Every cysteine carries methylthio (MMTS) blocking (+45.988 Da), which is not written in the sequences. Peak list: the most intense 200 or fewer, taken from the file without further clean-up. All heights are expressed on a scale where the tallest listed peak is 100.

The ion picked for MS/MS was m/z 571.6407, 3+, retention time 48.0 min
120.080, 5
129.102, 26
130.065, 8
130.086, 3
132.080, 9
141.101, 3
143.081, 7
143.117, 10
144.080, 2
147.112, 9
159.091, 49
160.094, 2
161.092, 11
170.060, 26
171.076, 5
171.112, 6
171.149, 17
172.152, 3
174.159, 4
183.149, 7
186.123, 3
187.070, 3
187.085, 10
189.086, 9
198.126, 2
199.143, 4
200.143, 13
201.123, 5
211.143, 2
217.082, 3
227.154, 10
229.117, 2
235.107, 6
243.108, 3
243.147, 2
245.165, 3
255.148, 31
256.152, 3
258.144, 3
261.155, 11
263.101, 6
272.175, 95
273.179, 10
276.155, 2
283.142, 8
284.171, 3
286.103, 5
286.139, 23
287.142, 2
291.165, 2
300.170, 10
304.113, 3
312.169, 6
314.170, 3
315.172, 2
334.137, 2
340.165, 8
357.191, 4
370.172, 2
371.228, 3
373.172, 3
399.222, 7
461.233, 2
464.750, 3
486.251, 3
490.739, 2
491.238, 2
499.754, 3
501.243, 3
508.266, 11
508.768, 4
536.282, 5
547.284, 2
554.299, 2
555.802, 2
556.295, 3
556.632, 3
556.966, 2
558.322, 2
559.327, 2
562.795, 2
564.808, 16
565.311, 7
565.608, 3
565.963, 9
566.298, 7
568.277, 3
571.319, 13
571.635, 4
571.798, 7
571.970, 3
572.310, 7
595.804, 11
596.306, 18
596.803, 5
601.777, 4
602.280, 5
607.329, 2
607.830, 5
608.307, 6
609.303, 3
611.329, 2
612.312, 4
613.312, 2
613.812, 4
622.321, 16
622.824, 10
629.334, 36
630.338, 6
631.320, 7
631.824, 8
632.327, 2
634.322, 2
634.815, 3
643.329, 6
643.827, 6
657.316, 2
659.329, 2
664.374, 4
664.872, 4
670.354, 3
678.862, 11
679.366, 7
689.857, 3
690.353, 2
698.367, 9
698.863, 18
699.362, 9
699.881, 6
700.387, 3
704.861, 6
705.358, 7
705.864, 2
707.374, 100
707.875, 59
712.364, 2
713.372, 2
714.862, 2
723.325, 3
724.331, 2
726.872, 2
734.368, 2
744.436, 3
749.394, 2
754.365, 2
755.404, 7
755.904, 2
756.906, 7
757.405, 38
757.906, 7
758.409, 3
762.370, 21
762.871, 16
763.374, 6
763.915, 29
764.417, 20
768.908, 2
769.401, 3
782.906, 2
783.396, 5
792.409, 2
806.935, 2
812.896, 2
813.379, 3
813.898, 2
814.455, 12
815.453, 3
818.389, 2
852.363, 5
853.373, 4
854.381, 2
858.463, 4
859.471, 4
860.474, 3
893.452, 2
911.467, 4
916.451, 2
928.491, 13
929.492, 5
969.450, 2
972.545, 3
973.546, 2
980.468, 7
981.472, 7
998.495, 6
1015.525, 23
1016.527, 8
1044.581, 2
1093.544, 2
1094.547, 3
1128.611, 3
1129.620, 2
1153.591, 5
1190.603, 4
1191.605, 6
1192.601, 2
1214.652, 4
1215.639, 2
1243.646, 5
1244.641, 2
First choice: WIGLDLSNGKPRDNK
Match probability: 0.99
Competing matches: none
Modifications: none; Chemical formula: C75H121N23O23; Calculated mass: 1711.9006 Da; Intensity explained: 53%; Cleavages seen: 11 of 14; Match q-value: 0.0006; Protein match: T-complex protein 1 subunit alpha (TCP1, P17987); Order not shown by the fragments: G9-K10, P11-D13
Fragment ions:
y13++	707.374
a2	272.175
y13++ M+1	707.875
immonium W	159.091
y5	629.334
y14++	763.915
y1-H2O	129.102
internal GLD	286.139
y9	1015.525
y14++ M+1	764.417
y13-NH3++	698.863
y11++	622.321
y10++	564.808
y8	928.491
y7	814.455
y2	261.155
y12++	678.862
y9++	508.266
b2	300.170
y11++ M+1	622.824
internal IG-CO	143.117
a2 M+1	273.179
parent-NH3+++	565.963
y13-H2O++	698.367
y13-NH3++ M+1	699.362
y1	147.112
y9 M+1	1016.527
y10++ M+1	565.311
internal IGLD	399.222
y12++ M+1	679.366
parent-NH3+++ M+1	566.298
y14-NH3++	755.404
y5 M+1	630.338
y9-NH3	998.495
internal IG	171.112
y11	1243.646
internal LS	201.123
y8 M+1	929.492
b3	357.191
parent+++	571.635
y5-NH3	612.312
y9++ M+1	508.768
y11-NH3++	613.812
y8-NH3	911.467
y1-NH3	130.086
y12-NH3++	670.354
internal GK	186.123
y10-NH3++	556.295
y7 M+1	815.453
y10	1128.611
y8++	464.750
y9-NH3++	499.754
parent+++ M+1	571.970
immonium W M+1	160.094
y14-NH3++ M+1	755.904
internal LD	229.117
y5-NH3 M+1	613.312
internal GLD M+1	287.142
y11 M+1	1244.641
y10-H2O++	555.802
y5-H2O	611.329
y2-H2O	243.147
y10 M+1	1129.620

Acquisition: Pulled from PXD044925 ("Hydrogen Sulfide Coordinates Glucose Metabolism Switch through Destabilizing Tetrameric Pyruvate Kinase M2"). Species of origin: Homo sapiens. Sample details: strain: MDA-MB-231; material: cell lysate; treatment: sodium hydrosulfide (NaHS); dose: 100 nM for 30 min; extract: anti-PKM2 immunoprecipitation. Digestion of the proteins employed trypsin. Fragmentation was carried out by HCD.